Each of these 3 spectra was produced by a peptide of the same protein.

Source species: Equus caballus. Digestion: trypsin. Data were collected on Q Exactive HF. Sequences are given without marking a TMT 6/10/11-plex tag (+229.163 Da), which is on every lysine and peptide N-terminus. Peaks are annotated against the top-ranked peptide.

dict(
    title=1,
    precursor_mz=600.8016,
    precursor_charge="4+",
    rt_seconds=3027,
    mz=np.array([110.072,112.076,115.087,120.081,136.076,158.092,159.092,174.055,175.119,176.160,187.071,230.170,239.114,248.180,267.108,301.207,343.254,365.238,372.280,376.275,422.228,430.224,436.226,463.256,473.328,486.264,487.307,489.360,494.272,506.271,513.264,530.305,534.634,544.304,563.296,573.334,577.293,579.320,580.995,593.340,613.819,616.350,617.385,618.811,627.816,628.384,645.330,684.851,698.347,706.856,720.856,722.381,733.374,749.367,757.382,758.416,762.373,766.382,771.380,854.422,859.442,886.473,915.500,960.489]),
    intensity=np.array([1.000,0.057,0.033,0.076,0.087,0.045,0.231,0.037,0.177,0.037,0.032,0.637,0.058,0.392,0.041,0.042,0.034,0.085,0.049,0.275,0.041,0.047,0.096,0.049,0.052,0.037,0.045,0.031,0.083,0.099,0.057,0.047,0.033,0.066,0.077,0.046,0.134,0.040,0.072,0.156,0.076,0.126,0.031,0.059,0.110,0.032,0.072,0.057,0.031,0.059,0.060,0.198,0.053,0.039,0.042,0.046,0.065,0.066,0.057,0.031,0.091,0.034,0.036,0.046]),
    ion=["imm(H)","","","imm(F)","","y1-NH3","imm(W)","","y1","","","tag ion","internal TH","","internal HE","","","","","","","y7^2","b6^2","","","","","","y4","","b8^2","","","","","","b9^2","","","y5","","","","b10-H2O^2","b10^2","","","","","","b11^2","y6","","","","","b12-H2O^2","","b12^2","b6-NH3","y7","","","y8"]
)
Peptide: GDRSPEPGQTWTHEVFTAR [near certain, 99%]

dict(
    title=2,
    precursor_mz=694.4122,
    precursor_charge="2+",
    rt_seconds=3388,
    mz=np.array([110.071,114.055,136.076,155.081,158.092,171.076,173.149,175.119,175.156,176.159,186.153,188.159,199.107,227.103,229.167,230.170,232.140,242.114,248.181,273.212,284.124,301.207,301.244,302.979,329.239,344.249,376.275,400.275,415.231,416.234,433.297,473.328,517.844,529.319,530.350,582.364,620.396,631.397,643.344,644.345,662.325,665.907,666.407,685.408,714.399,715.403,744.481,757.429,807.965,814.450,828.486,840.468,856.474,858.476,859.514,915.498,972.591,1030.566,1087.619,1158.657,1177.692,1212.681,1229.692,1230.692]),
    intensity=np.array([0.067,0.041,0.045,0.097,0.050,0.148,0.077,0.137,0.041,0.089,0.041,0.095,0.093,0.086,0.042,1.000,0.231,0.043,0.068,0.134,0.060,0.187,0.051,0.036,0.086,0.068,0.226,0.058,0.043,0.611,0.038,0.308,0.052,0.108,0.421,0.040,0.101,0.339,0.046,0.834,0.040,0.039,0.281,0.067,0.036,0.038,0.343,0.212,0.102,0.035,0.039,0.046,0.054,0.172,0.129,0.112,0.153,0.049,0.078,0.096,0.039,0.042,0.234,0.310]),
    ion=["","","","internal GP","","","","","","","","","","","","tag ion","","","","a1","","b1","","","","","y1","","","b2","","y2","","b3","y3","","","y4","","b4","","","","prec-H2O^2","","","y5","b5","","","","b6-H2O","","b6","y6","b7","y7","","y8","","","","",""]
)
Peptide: ADIDITGPK [near certain, 99%]

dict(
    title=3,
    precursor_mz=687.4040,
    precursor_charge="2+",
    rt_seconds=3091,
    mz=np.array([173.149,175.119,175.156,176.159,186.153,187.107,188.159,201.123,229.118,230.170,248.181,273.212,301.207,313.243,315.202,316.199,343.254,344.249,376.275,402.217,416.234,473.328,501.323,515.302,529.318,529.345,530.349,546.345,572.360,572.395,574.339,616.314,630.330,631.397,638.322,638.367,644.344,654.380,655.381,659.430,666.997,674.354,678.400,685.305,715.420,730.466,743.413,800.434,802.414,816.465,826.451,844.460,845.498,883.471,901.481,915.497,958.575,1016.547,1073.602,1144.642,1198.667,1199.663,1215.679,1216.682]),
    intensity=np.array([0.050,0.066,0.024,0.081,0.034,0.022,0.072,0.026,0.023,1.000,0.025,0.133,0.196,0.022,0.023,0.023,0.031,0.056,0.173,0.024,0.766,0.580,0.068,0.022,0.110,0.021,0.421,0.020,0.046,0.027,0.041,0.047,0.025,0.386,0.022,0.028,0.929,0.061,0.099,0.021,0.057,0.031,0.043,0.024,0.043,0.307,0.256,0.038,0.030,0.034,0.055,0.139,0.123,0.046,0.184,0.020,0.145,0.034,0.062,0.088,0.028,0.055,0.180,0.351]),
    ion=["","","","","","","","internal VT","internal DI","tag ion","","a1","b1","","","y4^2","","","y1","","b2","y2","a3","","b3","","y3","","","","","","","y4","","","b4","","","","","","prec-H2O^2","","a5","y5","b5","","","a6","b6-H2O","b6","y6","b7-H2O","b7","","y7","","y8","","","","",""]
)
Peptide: ADIDVTGPK [near certain, 99%]

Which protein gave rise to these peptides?
AHNAK nucleoprotein (AHNAK, A0A3Q2HJF2).